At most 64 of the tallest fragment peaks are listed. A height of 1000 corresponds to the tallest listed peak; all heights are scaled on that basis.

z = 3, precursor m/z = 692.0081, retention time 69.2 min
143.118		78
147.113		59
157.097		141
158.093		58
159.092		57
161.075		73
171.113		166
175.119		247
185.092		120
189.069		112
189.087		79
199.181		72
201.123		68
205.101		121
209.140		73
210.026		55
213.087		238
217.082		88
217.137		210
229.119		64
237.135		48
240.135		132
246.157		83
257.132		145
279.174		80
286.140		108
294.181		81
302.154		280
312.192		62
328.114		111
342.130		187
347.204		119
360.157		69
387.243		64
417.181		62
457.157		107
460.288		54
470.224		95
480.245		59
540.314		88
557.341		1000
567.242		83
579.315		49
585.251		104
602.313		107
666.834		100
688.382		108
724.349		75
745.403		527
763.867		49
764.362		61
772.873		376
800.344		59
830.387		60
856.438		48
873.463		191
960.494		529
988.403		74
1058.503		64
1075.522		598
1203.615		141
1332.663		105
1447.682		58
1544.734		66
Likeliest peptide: LGMIDPDEKDAQGM[Oxidation]PLTAR 98%
Modifications: oxidation on M14; Monoisotopic mass: 2072.9871 Da; Intensity explained: 70%; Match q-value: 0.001; Precursor neutral mass: 2073.002 Da; Cleavage: one end was not made by the enzyme; Stretches of unproven order: L1-G2, A11-M14
Fragment assignments:
a2	143.118
y1-NH3	158.093
int(GM-CO)	161.075
b2	171.113
y1	175.119
int(DP-CO)	185.092
int(GM)	189.069
int(ID-CO)	201.123
int(DP)	213.087
int(ID)	229.119
y2	246.157
y5 2+	279.174
int(PLT-H2O)	294.181
b3	302.154
int(PLT)	312.192
int(DPD)	328.114
int(PDE)	342.130
y3	347.204
int(MID)	360.157
int(GMID)	417.181
int(DPDE)	457.157
y4	460.288
int(PDEK)	470.224
y5-NH3	540.314
y5	557.341
int(PDEKD)	585.251
y11 2+	602.313
y12 2+	666.834
y13 2+	724.349
y14-H2O 2+	763.867
y14-NH3 2+	764.362
y14 2+	772.873
y15 2+	830.387
y9	960.494
y10-NH3	1058.503
y10	1075.522
y11	1203.615
y12	1332.663
y13	1447.682
y14	1544.734

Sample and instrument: Conditions of this sample: organism: Montipora capitata; material: coral tissue and skeletal matrix. Proteins were cut into peptides with trypsin. Mass spectrometer Q Exactive, fragmentation HCD.